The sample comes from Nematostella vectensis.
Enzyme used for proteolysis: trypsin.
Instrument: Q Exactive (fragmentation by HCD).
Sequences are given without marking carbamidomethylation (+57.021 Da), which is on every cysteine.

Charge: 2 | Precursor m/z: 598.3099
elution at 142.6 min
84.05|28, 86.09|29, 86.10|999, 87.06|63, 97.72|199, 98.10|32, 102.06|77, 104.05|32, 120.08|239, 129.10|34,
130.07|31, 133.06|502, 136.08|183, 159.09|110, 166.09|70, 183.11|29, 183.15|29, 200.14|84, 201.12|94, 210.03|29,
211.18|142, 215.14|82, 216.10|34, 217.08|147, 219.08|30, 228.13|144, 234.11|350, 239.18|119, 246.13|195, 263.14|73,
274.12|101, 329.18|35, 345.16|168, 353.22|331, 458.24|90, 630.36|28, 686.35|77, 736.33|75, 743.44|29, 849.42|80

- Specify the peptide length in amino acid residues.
  Residues: 10.

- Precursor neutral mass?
  Taking the proton mass 1.00728 off the m/z and then multiplying by 2 gives 1194.605 Da.

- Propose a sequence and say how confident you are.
  CLALLDYLTN [confident]

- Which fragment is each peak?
  y(1) = 133.06; y(2) = 234.11; b(2) = 274.12; b(3) = 345.16; b(4) = 458.24; b(6) = 686.35; b(7) = 849.42; y(2)-H2O = 216.10; y(2)-NH3 = 217.08; y(3)-H2O = 329.18; a(2) = 246.13; LT internal = 215.14; imm(L/I) = 86.10; imm(N) = 87.06; imm(Y) = 136.08

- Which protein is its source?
  Vitellogenin (NEMVEDRAFT_v1g205229, A7S177), residues 48 to 57.

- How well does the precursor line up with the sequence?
  Calculation gives m/z 598.3050, hence an error of +8.2 ppm.

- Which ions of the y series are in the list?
  y1 and y2.

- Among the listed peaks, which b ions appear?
  b2, b3, b4, b6 and b7.